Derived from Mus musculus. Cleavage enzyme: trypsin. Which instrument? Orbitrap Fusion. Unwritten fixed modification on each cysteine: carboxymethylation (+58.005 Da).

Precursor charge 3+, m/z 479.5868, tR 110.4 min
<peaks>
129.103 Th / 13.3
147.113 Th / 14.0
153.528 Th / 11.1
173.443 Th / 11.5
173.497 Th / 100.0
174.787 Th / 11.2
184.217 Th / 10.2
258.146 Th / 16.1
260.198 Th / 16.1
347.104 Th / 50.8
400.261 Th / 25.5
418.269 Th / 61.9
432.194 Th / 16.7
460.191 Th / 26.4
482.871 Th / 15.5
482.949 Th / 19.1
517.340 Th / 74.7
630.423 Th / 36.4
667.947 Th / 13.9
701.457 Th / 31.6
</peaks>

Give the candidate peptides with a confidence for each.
{"CANLFEALVGTLK": "99%"}

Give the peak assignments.
y1 = 147.113, y2 = 260.198, y4 = 418.269, y5 = 517.340, y6 = 630.423, y7 = 701.457, b3 = 347.104, b4 = 460.191, y1-H2O = 129.103, y4-H2O = 400.261, a4 = 432.194, int(VGT) = 258.146

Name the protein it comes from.
Costars family protein ABRACL (Abracl, Q4KML4), residues 39 to 51.

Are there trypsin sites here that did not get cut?
Zero missed sites.